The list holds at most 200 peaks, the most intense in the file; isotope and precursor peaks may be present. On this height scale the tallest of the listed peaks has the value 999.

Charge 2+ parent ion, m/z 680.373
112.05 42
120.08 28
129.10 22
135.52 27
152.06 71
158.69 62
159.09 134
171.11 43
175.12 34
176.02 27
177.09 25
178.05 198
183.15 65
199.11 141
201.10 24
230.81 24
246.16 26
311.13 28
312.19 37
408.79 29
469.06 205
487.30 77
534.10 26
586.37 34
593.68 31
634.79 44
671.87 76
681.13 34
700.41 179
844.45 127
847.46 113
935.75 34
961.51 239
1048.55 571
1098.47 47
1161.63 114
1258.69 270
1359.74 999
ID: TPLSNFNVGAIAR
Match confidence: almost certain
Formula: C60H98N18O18
Backbone bonds with an ion: 10 of 12
Source protein: Cytidine deaminase (cdd, Q8X648)
Location: 66-78
Protein's organism: Escherichia coli
Neutral mass: 1358.731 Da
Peak assignments:
m/z 120.08: imm. F
m/z 171.11: a2
m/z 175.12: y1
m/z 199.11: b2
m/z 246.16: y2
m/z 312.19: b3
m/z 487.30: y5
m/z 586.37: y6
m/z 671.87: prec-NH3²⁺
m/z 700.41: y7
m/z 847.46: y8
m/z 961.51: y9
m/z 1048.55: y10
m/z 1161.63: y11
m/z 1258.69: y12
m/z 1359.74: prec

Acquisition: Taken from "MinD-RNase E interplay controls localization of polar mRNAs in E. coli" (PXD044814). The sample comes from Escherichia coli. Conditions of this sample: strain: chi1488 (minicell-producing); material: minicells (cell poles); extract: anti-GFP pull-down of MS2-GFP-bound RNA, on-bead tryptic digest. The peptides result from digestion with trypsin. Tandem mass spectra were obtained on Q Exactive Plus. Multiply charged fragments may be listed at their singly charged m/z, since the data were charge-deconvoluted.